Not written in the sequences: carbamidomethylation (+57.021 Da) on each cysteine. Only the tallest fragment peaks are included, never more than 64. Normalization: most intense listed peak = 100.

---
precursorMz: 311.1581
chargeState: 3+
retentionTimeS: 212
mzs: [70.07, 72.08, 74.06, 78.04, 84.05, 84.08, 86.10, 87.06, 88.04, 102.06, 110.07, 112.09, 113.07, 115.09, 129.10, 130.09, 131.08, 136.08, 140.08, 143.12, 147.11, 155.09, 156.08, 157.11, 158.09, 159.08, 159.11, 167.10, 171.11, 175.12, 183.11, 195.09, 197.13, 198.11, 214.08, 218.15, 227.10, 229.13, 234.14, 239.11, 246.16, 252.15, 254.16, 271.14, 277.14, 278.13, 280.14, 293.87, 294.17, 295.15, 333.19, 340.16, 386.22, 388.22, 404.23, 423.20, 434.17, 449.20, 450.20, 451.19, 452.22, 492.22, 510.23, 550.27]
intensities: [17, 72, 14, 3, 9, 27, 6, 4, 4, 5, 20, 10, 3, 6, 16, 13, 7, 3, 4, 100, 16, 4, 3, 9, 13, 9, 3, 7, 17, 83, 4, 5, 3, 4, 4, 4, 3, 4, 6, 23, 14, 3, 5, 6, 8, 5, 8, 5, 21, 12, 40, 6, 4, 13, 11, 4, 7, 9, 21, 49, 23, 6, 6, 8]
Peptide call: THTTSASAR
Estimated confidence: firm
Mass error: +0.6 ppm; Matched intensity: 32%; Bonds covered: 6 of 8; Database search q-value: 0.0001; Source protein: Phenylalanine--tRNA ligase alpha subunit (FARSA, Q9Y285); Location: 326-334; Species: Homo sapiens; Order taken from the database: T1-H2, T4-S5
Annotated peaks:
mz,ion
175.12,y1
333.19,y3
239.11,b2
110.07,imm. H
74.06,a1
246.16,y2
158.09,y1-NH3
404.23,y4
112.09,imm. R-NH3
157.11,y1-H2O
167.10,y3^2
510.23,b5-H2O
340.16,b3
229.13,y2-NH3
386.22,y4-H2O
423.20,b4-H2O
198.11,y6^3

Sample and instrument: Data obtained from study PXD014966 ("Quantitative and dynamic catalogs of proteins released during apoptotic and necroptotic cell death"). Taxon: Homo sapiens. Proteolysis: trypsin. Fragmented using HCD.